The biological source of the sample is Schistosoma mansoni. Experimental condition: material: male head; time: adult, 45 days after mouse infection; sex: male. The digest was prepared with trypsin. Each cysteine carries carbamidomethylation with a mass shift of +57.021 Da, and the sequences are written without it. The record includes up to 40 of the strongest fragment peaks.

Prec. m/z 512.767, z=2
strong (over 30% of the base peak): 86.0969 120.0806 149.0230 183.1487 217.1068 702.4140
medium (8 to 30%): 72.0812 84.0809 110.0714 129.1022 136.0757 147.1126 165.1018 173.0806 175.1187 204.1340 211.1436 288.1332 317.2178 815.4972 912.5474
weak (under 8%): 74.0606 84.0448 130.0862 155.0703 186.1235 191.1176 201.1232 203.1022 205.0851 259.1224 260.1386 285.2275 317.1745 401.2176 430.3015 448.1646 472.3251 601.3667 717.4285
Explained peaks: {"Imm-F": 120.0806, "Imm-L/I": 86.0969, "y1-H2O": 129.1022, "Imm-K-NH3": 84.0809, "y2": 204.1340, "y3": 317.2178, "y1": 147.1126, "y1-NH3": 130.0862, "internal TWL": 401.2176, "y4": 430.3015, "internal CTW": 448.1646, "y2-H2O": 186.1235, "y6": 717.4285, "Imm-T": 74.0606}
Best hit: FCTWLLGK [high, 99%]
Modifications: only the fixed ones | Formula: C49H73N11O11S | Matched intensity: 43% | Backbone bonds with an ion: 5 of 7 | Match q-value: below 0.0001 | Protein match: Asparagine--tRNA ligase, cytoplasmic (G4LWW1) | Residues: 518-525 | Organism: Schistosoma mansoni | Neutral mass: 1023.519 Da
Probable second peptide in the scan: IPITELLAR [z=2] - y1 175.1187, b2 211.1436, y4 472.3251, y5 601.3667, y6 702.4140, y7 815.4972, y8 912.5474